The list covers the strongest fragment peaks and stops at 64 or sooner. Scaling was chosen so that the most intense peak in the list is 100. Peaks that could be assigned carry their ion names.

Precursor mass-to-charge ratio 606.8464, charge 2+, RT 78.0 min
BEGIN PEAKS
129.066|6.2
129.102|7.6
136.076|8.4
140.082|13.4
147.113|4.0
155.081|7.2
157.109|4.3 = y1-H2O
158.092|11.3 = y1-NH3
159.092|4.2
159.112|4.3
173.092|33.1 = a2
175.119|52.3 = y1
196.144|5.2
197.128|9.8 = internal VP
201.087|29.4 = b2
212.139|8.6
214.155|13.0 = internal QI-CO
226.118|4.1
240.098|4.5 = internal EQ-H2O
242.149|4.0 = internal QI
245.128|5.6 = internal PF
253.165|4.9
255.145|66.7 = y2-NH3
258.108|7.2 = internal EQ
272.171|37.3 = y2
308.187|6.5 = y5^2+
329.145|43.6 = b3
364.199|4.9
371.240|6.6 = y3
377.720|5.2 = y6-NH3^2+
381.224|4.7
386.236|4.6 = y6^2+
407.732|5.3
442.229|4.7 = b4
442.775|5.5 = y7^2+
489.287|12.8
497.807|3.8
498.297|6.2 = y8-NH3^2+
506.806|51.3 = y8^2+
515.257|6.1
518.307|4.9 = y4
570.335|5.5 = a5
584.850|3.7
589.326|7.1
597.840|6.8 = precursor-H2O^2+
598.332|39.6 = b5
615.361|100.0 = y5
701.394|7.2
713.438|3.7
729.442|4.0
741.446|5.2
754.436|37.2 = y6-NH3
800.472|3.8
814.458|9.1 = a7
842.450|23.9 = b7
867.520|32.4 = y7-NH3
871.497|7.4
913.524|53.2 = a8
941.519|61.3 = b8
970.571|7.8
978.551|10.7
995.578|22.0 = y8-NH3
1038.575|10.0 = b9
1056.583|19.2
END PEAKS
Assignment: AEQIRPFVPR
Confidence: 0.99
Could also be: none
Modified residues: none | Chemical formula: C55H89N17O14 | Precursor mass error: +0.6 ppm | Intensity explained: 81% | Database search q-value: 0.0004 | Observed mass: 1211.678 Da

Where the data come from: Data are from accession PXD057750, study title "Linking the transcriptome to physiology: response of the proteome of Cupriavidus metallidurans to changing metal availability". Organism(s): Cupriavidus metallidurans CH34. Conditions of this sample: medium: Tris-buffered mineral salt medium with sodium gluconate. Proteins were digested with trypsin. Acquired on Orbitrap Exploris 480 with HCD.